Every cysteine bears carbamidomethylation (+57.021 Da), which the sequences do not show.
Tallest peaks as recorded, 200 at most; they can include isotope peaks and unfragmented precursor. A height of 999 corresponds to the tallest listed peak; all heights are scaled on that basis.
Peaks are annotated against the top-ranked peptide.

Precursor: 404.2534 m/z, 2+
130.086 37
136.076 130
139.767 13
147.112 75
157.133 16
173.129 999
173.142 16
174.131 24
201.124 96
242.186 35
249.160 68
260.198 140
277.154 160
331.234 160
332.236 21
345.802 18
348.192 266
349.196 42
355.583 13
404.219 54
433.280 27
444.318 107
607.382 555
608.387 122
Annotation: y1 +K (147.112), y2 +L (260.198), y3 +A (331.234), y4 +L (444.318), y5 +Y (607.382), b2 +SI (201.124), y1-NH3 (130.086), y2-H2O (242.186), a2 (173.129), int IY-CO (249.160), int IY (277.154), int YLA (348.192), imm. Y (136.076), a2 iso1 (174.131), y3 iso1 (332.236), int YLA iso1 (349.196), y5 iso1 (608.387)
Rank 1: SIYLALK
Confidence: secure, 99%
Close rivals: none in contention
Formula: C39H66N8O10
Calculated mass: 806.4902 Da
Backbone bonds with an ion: 5 of 6
Neutral mass: 806.492 Da
Residues whose order the peaks leave open: S1-I2

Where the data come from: The sample comes from Mus musculus. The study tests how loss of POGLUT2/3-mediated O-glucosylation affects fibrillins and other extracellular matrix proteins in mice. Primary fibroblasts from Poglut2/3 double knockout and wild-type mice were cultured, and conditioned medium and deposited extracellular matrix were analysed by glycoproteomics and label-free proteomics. Proteolytic enzyme: trypsin. The instrument in this experiment was Q Exactive; ions were fragmented by HCD.